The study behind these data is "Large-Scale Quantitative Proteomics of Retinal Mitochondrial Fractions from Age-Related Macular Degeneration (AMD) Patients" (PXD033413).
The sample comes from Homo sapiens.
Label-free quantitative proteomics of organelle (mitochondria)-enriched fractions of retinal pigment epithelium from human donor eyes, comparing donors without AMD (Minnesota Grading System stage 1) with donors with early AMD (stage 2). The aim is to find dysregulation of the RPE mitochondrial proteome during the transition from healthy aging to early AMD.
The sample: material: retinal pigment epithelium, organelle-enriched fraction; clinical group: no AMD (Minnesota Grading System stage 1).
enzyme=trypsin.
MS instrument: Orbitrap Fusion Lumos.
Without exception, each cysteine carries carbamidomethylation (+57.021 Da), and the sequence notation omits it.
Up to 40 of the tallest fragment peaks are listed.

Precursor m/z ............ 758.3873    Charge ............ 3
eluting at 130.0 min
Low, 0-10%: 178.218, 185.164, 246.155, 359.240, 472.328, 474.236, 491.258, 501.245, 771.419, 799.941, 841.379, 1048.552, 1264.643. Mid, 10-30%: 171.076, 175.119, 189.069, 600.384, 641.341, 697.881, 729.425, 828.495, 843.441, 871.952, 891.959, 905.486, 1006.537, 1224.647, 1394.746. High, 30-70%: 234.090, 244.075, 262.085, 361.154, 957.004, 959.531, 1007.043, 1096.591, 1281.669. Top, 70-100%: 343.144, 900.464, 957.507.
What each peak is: y17++ 900.464, b3-H2O 343.144, y18++ M+1 957.507, b2-H2O 244.075, b3 361.154, y18++ 957.004, b2 262.085, y11 1281.669, y9 1096.591, y19++ M+1 1007.043, y8 959.531, a2 234.090, y7 828.495, y19++ 1006.537, y16++ 871.952, y6 729.425, y12 1394.746, y17-NH3++ 891.959, y15++ 843.441, y10 1224.647, y11++ 641.341, y12++ 697.881, y5 600.384, y1 175.119, b4 474.236, y2 246.155, y4 472.328, y3 359.240, y11-NH3 1264.643, y20-NH3++ 1048.552, y13++ 771.419
Best match: CTVIGGSGFLGQHMVEQLLAR 0.99
Mods: only the fixed ones
Elemental formula: C98H161N29O29S2
Calculated monoisotopic mass: 2272.1456 Da
Error: -2.4 ppm
Explained intensity: 91%
Backbone bonds with an ion: 18 of 20
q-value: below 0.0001
Neutral mass: 2272.140 Da